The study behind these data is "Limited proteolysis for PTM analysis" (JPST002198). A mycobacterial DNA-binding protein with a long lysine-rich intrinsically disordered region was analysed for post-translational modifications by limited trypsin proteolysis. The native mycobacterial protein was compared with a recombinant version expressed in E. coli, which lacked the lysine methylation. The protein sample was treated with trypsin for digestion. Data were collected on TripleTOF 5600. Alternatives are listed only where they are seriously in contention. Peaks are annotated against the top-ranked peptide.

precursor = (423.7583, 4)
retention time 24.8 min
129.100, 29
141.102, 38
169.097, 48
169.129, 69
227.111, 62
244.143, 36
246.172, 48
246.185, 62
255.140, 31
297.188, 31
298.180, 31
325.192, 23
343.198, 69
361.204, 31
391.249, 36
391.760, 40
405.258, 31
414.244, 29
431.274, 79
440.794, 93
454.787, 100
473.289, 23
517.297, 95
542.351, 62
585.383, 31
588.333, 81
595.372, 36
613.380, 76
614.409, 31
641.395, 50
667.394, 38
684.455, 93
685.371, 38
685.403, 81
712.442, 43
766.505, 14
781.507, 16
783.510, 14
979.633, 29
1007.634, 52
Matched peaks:
246.185 y2
361.204 y3
517.297 y5
588.333 y6
343.198 y7^2
244.143 b2
414.244 b4
542.351 b5
613.380 b6
405.258 b8^2
454.787 b9^2
1007.634 b10
227.111 b2-NH3
325.192 b3-H2O
595.372 b6-H2O
585.383 a6
141.102 internal AP-CO
169.097 internal AP
Possible identities:
- SRVAKAPVVVPAGVDVK (almost certain, 99%)
Modified residues: none
Monoisotopic mass: 1691.0094 Da
Error: -3.1 ppm
Explained intensity: 50%
Bond coverage: 11 of 16
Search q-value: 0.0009
Source protein: Large ribosomal subunit protein uL6 (rplF, P0AG57)
Location: 2-18